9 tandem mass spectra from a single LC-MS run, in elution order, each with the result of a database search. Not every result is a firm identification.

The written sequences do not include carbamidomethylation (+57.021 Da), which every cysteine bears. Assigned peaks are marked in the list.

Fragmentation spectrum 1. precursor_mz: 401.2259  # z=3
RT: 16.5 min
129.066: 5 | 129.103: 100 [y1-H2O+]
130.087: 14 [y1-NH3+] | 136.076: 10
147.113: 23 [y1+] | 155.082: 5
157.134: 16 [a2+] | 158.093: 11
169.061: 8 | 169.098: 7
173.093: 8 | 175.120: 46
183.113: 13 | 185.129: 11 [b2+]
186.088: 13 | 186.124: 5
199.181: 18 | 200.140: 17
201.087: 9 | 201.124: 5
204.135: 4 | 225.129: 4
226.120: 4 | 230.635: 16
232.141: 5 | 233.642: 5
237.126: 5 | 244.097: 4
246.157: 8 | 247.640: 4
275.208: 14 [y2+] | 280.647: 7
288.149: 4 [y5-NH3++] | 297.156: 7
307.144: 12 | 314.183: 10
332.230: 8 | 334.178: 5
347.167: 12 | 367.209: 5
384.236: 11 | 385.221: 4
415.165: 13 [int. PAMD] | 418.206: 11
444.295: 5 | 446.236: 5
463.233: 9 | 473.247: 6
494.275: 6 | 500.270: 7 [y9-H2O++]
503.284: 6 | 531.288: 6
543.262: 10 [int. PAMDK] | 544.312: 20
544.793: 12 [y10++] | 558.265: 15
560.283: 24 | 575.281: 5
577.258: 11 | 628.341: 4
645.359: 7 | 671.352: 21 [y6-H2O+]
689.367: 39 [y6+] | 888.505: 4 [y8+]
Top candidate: LAEAKPAMDKK (0.95)
Molecular formula: C52H92N14O16S | Monoisotopic mass: 1200.6536 Da | Matched intensity: 39% | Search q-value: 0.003 | Protein's organism: Chlamydomonas reinhardtii | Residues the ladder does not order: A4-K5, P6-D9

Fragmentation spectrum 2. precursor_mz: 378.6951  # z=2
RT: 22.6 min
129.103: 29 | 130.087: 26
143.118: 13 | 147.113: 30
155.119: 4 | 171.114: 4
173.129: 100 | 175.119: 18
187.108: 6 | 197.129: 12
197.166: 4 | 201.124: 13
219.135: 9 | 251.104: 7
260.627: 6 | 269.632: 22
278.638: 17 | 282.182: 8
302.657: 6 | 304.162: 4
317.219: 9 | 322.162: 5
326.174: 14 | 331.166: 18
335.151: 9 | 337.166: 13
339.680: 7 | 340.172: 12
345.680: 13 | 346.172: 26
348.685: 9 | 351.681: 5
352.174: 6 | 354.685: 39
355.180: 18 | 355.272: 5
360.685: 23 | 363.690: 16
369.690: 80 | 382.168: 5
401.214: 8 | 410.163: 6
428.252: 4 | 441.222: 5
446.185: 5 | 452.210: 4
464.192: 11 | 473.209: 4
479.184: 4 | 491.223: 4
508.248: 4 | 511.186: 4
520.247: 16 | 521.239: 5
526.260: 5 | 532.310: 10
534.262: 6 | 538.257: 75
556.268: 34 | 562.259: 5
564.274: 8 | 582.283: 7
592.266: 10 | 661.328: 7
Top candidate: no confident match

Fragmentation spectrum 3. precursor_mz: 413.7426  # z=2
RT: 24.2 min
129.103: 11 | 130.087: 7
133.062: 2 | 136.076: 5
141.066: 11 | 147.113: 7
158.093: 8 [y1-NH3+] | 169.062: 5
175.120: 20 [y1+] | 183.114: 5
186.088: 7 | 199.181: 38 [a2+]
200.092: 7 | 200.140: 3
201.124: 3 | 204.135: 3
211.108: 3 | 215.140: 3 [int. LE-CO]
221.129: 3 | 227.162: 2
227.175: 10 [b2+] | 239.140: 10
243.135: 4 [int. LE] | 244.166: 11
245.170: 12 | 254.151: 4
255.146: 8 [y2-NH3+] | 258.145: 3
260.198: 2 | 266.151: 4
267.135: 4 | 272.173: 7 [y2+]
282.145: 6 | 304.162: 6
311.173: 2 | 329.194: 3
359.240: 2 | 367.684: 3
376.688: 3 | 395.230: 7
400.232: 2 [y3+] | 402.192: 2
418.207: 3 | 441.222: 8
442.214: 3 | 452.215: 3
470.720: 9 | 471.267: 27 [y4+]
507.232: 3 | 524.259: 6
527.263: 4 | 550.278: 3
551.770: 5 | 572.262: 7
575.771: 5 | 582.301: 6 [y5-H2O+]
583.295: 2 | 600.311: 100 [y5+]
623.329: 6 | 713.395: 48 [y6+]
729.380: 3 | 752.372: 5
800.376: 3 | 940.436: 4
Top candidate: ILEAQPR (0.98)
Molecular formula: C36H63N11O11 | Monoisotopic mass: 825.4709 Da | Matched intensity: 52% | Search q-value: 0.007 | Protein's organism: Chlamydomonas reinhardtii | Residues the ladder does not order: none

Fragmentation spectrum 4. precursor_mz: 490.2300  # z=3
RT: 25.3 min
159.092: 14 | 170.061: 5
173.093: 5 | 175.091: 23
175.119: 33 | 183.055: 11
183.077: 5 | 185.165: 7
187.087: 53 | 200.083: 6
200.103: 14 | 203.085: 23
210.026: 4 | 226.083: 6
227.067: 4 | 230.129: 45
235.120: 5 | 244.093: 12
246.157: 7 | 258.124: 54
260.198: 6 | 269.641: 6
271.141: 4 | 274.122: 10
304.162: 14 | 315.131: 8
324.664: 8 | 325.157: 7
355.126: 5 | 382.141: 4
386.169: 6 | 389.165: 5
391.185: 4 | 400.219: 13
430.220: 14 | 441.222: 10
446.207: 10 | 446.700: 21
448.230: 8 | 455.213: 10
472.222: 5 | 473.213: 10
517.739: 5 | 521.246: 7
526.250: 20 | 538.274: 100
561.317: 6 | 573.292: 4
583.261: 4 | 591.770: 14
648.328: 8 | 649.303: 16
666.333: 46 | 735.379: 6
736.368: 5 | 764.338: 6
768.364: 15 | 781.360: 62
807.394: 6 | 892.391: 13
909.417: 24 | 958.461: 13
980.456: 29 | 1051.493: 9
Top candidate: unidentified

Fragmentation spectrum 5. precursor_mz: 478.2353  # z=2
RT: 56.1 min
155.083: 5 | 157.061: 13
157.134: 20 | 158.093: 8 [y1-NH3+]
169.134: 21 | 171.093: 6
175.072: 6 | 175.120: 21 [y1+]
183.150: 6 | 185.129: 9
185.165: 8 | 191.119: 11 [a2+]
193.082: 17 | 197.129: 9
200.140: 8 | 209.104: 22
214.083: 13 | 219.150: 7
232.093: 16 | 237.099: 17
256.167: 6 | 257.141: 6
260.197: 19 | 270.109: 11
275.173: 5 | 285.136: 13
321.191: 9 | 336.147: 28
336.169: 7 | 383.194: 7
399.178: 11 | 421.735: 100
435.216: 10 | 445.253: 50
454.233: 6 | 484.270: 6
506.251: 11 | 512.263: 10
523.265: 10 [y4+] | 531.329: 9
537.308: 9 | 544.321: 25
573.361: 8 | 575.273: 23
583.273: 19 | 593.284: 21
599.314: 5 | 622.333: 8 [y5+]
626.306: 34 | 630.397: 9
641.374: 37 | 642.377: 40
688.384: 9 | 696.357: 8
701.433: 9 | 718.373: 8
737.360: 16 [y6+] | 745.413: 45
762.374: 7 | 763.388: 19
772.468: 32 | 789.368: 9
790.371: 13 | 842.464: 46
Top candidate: AFDVSFNR (0.75) / something unlisted (0.25)
Likely also present: HFGGINYPVGGVGR, 3+, precursor 477.25. Ions: b2+ = 285.14 | b4+ = 399.18 | y5+ = 445.25 | b5+ = 512.26 | y6+ = 544.32 | b6+ = 626.31 | y7+ = 641.37 | b7+ = 789.37

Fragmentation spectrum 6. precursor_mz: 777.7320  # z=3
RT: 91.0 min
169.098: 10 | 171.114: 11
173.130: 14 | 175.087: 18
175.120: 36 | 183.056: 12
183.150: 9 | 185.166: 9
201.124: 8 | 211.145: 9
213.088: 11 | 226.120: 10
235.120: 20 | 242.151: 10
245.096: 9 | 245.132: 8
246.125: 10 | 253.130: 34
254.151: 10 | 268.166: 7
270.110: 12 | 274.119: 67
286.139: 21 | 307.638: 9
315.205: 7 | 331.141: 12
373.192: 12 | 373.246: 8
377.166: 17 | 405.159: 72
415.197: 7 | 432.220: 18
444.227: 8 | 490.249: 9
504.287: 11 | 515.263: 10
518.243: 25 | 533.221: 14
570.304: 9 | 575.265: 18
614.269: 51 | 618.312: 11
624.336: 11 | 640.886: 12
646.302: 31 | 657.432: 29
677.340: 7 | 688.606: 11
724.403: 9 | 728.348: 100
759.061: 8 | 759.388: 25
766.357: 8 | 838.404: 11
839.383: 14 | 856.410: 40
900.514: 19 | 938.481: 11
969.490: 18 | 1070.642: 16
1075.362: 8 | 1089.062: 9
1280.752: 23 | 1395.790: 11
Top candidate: no peptide assigned

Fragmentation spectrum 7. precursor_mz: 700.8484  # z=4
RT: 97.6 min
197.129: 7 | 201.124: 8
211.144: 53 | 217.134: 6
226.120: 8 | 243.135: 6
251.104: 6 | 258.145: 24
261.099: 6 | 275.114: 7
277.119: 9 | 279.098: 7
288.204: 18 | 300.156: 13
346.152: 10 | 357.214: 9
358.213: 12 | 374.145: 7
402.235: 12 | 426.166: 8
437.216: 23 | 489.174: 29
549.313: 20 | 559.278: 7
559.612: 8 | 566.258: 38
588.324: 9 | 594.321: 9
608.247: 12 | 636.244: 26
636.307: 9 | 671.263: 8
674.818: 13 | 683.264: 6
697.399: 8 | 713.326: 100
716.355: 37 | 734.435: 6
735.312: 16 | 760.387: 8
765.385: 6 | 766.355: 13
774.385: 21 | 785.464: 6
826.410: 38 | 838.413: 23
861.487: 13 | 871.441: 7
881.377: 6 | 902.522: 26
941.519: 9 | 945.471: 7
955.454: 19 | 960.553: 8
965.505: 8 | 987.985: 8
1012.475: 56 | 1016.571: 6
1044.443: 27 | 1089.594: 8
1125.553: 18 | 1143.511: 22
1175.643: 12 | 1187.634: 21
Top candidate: unassigned

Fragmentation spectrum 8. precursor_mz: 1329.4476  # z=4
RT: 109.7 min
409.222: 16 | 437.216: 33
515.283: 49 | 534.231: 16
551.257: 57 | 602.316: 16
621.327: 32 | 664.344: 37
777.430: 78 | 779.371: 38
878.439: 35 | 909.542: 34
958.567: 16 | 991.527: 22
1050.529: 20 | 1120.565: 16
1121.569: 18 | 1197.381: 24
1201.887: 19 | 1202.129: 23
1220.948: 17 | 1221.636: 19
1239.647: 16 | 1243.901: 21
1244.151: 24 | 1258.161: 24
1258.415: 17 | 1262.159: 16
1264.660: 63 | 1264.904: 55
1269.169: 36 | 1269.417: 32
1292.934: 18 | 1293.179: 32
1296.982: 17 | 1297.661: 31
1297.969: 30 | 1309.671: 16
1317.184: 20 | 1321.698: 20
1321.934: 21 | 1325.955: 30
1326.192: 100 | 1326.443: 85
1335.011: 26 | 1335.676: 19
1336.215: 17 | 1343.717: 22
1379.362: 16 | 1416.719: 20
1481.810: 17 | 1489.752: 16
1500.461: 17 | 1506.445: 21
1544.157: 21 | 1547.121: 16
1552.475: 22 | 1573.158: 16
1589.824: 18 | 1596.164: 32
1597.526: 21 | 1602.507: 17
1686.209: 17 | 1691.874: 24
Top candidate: no confident match

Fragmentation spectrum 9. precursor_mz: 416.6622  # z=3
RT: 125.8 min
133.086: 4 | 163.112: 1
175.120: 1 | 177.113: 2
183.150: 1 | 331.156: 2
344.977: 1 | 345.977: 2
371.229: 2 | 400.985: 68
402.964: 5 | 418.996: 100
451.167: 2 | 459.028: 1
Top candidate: none found

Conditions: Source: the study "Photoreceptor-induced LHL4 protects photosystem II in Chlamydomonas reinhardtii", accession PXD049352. Organism: Chlamydomonas reinhardtii. The study examines how the LHC-like protein LHL4, induced by UV-B and blue light photoreceptor signalling in Chlamydomonas reinhardtii, protects photosystem II under light stress. Crosslinking mass spectrometry was applied to LHL4-containing blue native gel bands from thylakoids to map its interaction with monomeric photosystem II core complexes. Mildly lysed cells crosslinked with DMTMM, thylakoids purified and separated by BN-PAGE; LHL4 bands excised, re-crosslinked, in-gel digested; 180 min LC gradient, Orbitrap Exploris 480, stepped HCD, charge 3-8. The digesting enzyme was trypsin. Tandem mass spectra were obtained on Orbitrap Exploris 480.